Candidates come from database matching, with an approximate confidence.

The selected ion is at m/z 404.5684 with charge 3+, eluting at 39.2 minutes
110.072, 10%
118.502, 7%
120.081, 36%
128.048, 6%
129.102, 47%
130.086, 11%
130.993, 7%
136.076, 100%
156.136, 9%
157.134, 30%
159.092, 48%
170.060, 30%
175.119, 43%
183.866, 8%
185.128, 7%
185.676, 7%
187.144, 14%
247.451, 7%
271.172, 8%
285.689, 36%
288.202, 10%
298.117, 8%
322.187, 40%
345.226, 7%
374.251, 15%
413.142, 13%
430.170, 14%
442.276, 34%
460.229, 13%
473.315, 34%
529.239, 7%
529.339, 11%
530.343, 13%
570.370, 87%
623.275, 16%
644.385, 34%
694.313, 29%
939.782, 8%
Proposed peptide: WQDVLPVARK (prob. 99%)
Mods: none; Elemental formula: C56H90N16O14; Calculated monoisotopic mass: 1210.6822 Da; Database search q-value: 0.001; Source protein: Tetratricopeptide repeat protein 38 (TTC38, Q5R3I4); Neutral mass: 1210.683 Da
What each peak is: 129.102 is y1-18, 130.086 is y1-17, 159.092 is W immonium, 285.689 is y5^2, 298.117 is b2-17, 374.251 is y3, 413.142 is b3-17, 430.170 is b3, 473.315 is y4, 529.239 is b4, 570.370 is y5

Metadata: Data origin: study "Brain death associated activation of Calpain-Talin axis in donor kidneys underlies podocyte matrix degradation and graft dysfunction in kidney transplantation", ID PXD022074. The biological source of the sample is Homo sapiens. Sample details: run type: fraction series; material: kidney cortex biopsy, pooled; fraction: gel slice 14. Peptides were generated by digestion with trypsin. MS/MS acquired on Q Exactive HF.